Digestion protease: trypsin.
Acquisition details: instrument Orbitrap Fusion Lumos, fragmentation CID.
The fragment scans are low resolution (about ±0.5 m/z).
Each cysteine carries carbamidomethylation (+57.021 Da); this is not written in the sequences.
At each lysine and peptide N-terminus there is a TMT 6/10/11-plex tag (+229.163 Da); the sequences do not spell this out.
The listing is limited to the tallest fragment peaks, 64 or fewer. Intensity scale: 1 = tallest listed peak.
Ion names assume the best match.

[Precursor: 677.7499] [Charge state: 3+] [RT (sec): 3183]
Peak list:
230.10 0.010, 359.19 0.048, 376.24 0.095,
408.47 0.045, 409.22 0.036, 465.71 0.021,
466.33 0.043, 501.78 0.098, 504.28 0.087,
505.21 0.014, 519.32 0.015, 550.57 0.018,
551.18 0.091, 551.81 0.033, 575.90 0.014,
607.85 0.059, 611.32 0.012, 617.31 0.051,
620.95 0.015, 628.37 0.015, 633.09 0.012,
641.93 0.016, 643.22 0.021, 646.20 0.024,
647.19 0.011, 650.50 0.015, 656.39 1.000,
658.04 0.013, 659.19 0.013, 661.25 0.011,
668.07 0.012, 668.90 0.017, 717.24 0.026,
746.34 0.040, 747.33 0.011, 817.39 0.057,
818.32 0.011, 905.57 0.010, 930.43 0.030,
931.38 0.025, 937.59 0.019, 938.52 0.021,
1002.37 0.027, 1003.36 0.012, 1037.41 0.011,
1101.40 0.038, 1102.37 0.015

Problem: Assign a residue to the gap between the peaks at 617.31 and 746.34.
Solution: They sit 129.03 apart, and that matches glutamate (E) (residue mass 129.04).

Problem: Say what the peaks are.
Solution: 376.24 y1 +K, 504.28 y2 +Q, 617.31 y3 +L, 746.34 y4 +E, 817.39 y5 +A, 930.43 y6 +I, 465.71 y6^2, 551.18 b6^2, 607.85 b7^2 +I, 643.22 b8^2 +A, 359.19 y1-17, 505.21 y2+i, 747.33 y4+i, 818.32 y5+i

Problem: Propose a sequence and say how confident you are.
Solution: SGLQKEIAELQK (probable, 90%)

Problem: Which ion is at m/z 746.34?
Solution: For m/z 746.34, the assignment is y4: the last 4 residues (ELQK), charge 1+.

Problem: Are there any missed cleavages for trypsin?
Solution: 1 missed: after K5.

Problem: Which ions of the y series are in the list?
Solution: y1, y2, y3, y4, y5 and y6.

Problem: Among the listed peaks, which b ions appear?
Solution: b6, b7 and b8.